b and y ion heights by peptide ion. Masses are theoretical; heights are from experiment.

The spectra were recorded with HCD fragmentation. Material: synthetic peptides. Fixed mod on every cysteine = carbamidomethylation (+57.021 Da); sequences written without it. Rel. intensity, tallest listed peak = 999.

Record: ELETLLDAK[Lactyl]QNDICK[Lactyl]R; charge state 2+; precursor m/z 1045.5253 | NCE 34
175.119;999 <y1>
243.134;430 <b2>
372.177;95 <b3>
375.235;414 <y2>
473.224;129 <b4>
586.308;124 <b5>

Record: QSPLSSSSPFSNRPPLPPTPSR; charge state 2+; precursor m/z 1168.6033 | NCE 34
175.119;451 <y1>
216.098;98 <b2>
359.204;192 <y3>
654.357;692 <y6>
781.926;189 <y14^2>
961.547;999 <y9>
1061.058;199 <y20^2>
1375.660;221 <b13>
1682.850;110 <b16>

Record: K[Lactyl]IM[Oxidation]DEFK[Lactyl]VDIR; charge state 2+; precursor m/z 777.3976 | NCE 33
175.119;999 <y1>
288.203;421 <y2>
314.207;118 <b2>
403.230;118 <y3>
502.298;61 <y4>
702.414;132 <y5>
705.312;36 <b5>
849.483;161 <y6>
978.525;160 <y7>
1052.497;43 <b7>
1093.552;279 <y8>
1240.588;291 <y9>
1353.672;47 <y10>

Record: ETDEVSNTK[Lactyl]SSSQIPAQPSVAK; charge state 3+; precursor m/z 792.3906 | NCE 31
147.113;35 <y1>
159.113;4 <y3^2>
218.150;42 <y2>
231.098;27 <b2>
317.218;10 <y3>
346.124;42 <b3>
399.229;251 <y8^2>
404.250;4 <y4>
455.771;29 <y9^2>
475.167;70 <b4>
501.303;347 <y5>
538.741;20 <b9^2>
574.235;66 <b5>
582.257;5 <b10^2>
629.362;28 <y6>
661.268;20 <b6>
669.289;17 <b12^2>
700.399;60 <y7>
733.318;1 <b13^2>
750.407;22 <y14^2>
775.310;17 <b7>
789.860;10 <b14^2>
797.452;999 <y8>
876.358;56 <b8>
910.536;85 <y9>
1029.977;2 <b19^2>
1038.594;25 <y10>
1076.474;20 <b9>
1079.511;3 <b20^2>
1125.626;27 <y11>
1163.506;11 <b10>
1212.658;23 <y12>
1299.690;20 <y13>
1465.629;3 <b13>
1578.713;1 <b14>
1600.854;1 <y15>